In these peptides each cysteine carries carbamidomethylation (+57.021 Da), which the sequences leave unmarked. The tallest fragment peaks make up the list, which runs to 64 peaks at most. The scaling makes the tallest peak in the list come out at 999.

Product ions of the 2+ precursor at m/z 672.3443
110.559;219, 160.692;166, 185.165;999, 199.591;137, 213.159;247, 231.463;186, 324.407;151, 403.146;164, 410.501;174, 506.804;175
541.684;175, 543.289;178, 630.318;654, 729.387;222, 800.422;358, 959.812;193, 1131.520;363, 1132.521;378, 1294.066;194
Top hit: VITDDAVSSPSPR
Probability: 90%
Mods: none
Elemental formula: C56H94N16O22
Share of listed intensity explained: 67%
Cleavages seen: 5 of 12
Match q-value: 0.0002
Protein: NHERF family PDZ scaffold protein 4b (nherf4b, A0A671U7C5)
Protein positions: 37-49
Peak identities: 185.165 a2; 630.318 y6; 1132.521 y11 13C; 1131.520 y11; 800.422 y8; 213.159 b2; 729.387 y7; 543.289 y5; 403.146 int(TDDA)

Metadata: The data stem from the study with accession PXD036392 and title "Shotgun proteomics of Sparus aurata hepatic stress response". Species of origin: Sparus aurata. Conditions of this sample: material: liver; trial: hypoxia; time: 48 h. For digestion, trypsin was used. The instrument used was Q Exactive.